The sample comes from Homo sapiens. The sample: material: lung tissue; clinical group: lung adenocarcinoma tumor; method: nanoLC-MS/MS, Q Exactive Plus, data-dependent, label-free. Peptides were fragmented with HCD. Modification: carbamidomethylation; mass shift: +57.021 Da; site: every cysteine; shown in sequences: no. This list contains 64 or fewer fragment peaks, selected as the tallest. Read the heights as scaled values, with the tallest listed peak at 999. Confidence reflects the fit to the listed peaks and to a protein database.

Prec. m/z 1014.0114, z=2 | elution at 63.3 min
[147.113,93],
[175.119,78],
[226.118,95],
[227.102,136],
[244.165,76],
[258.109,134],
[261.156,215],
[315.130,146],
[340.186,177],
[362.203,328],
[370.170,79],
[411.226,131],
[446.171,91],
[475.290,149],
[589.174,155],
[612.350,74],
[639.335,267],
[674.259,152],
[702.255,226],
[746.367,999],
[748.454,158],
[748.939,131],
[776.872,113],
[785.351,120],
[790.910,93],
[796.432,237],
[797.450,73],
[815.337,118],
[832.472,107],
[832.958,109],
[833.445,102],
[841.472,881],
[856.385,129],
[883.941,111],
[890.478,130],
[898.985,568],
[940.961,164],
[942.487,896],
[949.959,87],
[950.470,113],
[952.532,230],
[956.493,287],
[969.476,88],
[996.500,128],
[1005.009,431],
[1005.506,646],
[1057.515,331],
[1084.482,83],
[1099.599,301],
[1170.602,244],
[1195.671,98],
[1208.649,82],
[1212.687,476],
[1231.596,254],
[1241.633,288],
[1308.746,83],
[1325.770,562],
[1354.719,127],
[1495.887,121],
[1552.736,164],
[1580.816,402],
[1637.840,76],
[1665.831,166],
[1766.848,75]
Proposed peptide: DDN(deam)GEGIILFRPSHLTNK
Confidence: 99%
Lower-ranked matches: -
Modifications: deamidation on N3; Formula: C88H139N25O30; Calculated monoisotopic mass: 2026.0120 Da; Share of listed intensity explained: 55%; Source protein: Protein disulfide-isomerase A3 (PDIA3, P30101); Taxon: Homo sapiens; Observed mass: 2026.008 Da; Order taken from the database: G4-E5, P12-S13
Labelled peaks: y15++ = 841.472, parent-NH3++ = 1005.506, y16++ = 898.985, y11+ = 1325.770, y10+ = 1212.687, parent-H2O++ = 1005.009, y3+ = 362.203, y9+ = 1099.599, y17++ = 956.493, b11+ = 1231.596, y7+ = 796.432, y8+ = 952.532, b7+ = 702.255, y2+ = 261.156, b15+ = 1665.831, b14+ = 1552.736, b17++ = 940.961, b6+ = 589.174, a7+ = 674.259, y4+ = 475.290, y16-NH3++ = 890.478, y13+ = 1495.887, b8+ = 815.337, b14++ = 776.872, b16++ = 883.941, y15-NH3++ = 832.958, y15-H2O++ = 832.472, y10-NH3+ = 1195.671, y1+ = 147.113, y11-NH3+ = 1308.746, y5+ = 612.350